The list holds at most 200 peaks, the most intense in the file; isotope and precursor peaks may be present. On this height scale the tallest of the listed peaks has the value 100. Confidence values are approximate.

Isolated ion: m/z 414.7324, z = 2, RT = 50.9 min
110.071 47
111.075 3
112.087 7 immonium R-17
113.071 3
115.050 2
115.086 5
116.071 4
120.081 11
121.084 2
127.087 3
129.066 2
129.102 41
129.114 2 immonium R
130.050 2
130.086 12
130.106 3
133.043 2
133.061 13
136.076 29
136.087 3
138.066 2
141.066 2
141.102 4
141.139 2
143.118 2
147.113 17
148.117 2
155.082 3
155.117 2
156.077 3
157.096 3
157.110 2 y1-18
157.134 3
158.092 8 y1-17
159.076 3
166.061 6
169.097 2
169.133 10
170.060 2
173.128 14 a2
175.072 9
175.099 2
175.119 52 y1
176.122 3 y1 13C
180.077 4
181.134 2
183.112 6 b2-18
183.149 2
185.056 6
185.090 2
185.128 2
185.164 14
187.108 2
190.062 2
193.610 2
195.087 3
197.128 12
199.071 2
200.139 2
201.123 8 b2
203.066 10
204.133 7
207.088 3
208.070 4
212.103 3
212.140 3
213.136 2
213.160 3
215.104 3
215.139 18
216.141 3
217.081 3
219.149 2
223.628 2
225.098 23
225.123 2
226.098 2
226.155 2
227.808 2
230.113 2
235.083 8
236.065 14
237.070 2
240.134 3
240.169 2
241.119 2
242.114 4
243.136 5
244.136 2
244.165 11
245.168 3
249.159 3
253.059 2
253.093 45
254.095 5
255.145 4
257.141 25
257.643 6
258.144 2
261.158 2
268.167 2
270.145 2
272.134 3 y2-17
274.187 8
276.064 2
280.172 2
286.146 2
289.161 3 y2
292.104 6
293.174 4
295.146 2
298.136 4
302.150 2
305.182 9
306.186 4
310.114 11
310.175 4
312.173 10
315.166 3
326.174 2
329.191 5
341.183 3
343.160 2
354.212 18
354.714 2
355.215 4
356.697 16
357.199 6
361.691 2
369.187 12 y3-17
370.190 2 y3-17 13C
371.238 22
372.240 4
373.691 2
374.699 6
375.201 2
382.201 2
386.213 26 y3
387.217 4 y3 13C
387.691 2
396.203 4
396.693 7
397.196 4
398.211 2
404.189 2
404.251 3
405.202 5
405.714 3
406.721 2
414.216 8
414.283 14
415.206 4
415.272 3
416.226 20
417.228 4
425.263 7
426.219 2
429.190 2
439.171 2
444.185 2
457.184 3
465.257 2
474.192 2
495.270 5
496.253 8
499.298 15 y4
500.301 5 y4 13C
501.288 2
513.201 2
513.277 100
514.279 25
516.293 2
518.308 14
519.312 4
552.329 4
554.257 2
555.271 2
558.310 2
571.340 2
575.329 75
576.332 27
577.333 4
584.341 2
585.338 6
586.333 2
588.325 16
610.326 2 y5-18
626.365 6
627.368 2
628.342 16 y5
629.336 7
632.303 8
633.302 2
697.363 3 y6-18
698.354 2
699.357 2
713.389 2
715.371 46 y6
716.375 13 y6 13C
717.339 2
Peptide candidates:
* ISEIPNR (0.99)
Modified residues: none
Formula: C35H61N11O12
Matched intensity: 17%
Bonds covered: 6 of 6
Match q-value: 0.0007
Source protein: Transforming acidic coiled-coil-containing protein 1 (Tacc1, Q6Y685)
Position in protein: 490-496
Protein's organism: Mus musculus
Measured neutral mass: 827.450 Da
Stretches of unproven order: none

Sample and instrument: The sample analysed here came from Mus musculus. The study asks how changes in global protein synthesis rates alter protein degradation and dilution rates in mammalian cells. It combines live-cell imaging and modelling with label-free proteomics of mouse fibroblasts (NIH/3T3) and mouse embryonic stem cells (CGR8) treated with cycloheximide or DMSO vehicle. Digestion was done with trypsin. Which instrument and fragmentation? Orbitrap Exploris 480 and HCD.